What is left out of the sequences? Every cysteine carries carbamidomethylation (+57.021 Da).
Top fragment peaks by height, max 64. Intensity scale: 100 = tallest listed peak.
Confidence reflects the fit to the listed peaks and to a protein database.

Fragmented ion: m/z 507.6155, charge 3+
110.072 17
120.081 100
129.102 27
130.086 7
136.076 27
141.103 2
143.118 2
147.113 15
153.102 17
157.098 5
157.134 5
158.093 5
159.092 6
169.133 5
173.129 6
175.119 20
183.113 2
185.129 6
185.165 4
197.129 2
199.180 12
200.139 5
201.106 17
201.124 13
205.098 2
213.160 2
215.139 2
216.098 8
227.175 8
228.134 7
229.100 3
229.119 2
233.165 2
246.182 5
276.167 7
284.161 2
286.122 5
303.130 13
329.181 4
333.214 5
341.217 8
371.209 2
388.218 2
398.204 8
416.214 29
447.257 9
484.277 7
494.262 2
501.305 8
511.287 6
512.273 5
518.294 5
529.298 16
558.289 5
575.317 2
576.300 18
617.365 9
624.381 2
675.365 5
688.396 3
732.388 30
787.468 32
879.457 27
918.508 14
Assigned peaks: 120.081: imm F | 129.102: y1-H2O | 130.086: y1-NH3 | 147.113: y1 | 157.098: GV internal | 173.129: a2 | 183.113: b2-H2O | 199.180: LL-CO internal | 200.139: NL-CO internal | 201.124: b2 | 205.098: FG internal | 216.098: TN internal | 227.175: LL internal | 228.134: NL internal | 229.119: VE internal | 246.182: y2 | 284.161: b3-H2O | 303.130: STN internal | 329.181: y6-H2O++ | 333.214: y3 | 341.217: NLL internal | 388.218: a4 | 398.204: b4-H2O | 416.214: b4 | 447.257: y4 | 501.305: a5 | 511.287: b5-H2O | 512.273: b5-NH3 | 529.298: b5 | 558.289: y5-H2O | 576.300: y5 | 675.365: y6 | 732.388: y7 | 879.457: y8
Proposed peptide: ISTNLLFGVENSVK
Reliability: high, 99%
Alternatives: none
Theoretical neutral mass: 1519.8246 Da
Precursor error: +0.0 ppm
Bonds covered: 11 of 13
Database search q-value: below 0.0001
Source protein: Dipeptidyl-peptidase (MXAN_3774, Q1D5W7)

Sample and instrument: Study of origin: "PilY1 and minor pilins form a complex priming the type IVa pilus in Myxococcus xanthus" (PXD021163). This one is from Myxococcus xanthus DK 1622. Sample conditions: strain: DK1622 derivative. Enzyme: trypsin. Instrument of acquisition: Q Exactive.